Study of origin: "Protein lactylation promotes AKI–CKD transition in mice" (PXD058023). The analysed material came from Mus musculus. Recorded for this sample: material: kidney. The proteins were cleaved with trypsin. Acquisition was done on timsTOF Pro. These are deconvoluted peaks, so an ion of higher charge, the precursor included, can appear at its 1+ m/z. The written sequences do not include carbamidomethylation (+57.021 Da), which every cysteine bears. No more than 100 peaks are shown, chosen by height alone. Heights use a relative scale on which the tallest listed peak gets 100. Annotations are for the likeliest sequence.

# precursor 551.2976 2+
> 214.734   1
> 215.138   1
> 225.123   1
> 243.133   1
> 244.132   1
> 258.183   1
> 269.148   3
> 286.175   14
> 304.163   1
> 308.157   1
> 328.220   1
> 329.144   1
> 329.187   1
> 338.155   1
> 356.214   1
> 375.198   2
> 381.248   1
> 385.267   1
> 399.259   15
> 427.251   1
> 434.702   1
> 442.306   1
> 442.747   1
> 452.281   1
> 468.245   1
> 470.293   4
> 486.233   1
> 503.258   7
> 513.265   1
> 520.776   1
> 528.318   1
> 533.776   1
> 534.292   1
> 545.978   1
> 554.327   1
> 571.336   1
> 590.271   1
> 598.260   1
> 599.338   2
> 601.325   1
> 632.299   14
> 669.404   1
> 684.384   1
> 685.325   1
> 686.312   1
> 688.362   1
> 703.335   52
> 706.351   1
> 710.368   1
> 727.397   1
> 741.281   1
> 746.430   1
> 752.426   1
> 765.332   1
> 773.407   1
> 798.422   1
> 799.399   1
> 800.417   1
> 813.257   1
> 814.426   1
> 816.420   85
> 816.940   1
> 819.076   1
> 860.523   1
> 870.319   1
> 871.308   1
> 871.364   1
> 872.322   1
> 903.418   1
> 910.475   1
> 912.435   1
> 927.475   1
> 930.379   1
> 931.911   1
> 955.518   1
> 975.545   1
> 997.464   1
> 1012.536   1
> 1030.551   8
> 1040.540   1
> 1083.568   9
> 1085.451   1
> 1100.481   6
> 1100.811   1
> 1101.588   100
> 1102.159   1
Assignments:
y2 +ER: 304.163
y3 +A: 375.198
y4 +Q: 503.258
y5 +E: 632.299
y6 +A: 703.335
y7 +L: 816.420
y8 +K[hydroxyisobutyryl]: 1030.551
b2 +AK[hydroxyisobutyryl]: 286.175
b3 +L: 399.259
b4 +A: 470.293
b5 +E: 599.338
b6 +Q: 727.397
b8 +AE: 927.475
y4-NH3: 486.233
y6-H2O: 685.325
y6-NH3: 686.312
y7-NH3: 799.399
y8-H2O: 1012.536
b2-NH3: 269.148
b3-H2O: 381.248
b4-H2O: 452.281
b6-NH3: 710.368
a2: 258.183
precursor: 1101.588
internal K[hydroxyisobutyryl]L: 328.220
internal AEQ: 329.144
Hits:
  AK[hydroxyisobutyryl]LAEQAER: good
Modifications: hydroxyisobutyrylation on K2; Chemical formula: C46H80N14O17; Matched intensity: 88%; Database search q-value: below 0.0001; Residues whose order the peaks leave open: none